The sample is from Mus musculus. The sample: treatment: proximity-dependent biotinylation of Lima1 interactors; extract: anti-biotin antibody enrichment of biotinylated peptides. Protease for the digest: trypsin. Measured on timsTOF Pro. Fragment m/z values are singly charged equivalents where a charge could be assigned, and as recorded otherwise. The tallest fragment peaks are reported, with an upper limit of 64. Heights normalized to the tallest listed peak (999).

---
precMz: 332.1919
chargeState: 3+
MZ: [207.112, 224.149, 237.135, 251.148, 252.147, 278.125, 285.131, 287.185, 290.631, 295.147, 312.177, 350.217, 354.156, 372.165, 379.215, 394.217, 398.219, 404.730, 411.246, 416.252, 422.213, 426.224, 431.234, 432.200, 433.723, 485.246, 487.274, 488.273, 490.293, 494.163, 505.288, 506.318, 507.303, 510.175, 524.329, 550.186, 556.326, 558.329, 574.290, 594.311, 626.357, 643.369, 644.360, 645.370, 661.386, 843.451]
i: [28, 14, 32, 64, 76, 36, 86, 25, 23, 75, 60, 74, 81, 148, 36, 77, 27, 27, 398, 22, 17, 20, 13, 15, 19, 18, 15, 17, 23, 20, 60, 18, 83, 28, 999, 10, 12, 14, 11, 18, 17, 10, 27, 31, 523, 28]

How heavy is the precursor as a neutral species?
993.554 Da, found by subtracting 1.00728 from the m/z and multiplying the difference by 3.

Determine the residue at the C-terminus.
Arginine, written R.

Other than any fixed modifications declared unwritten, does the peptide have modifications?
Modifications to report: none.

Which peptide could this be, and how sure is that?
1. VSFHLVHR, secure

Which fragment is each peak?
524.329 (y4), 661.386 (y5), 411.246 (y3), 372.165 (int(SFH)), 285.131 (int(FH)), 507.303 (y4-NH3), 354.156 (int(SFH-H2O)), 394.217 (y3-NH3), 295.147 (y2-NH3), 350.217 (int(HLV)), 251.148 (int(HL)), 312.177 (y2), 237.135 (int(VH)), 644.360 (y5-NH3), 398.219 (int(FHL)), 404.730 (y6^2), 485.246 (int(SFHL)), 506.318 (y4-H2O), 487.274 (int(HLVH))

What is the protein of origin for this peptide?
Protein LTV1 homolog (Ltv1, Q6NSQ7), residues 16 to 23.

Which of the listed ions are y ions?
y2, y3, y4, y5 and y6.

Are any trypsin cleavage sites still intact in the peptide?
No missed sites.

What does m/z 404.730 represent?
m/z 404.730 = y6^2; the last 6 residues (FHLVHR), charge 2+.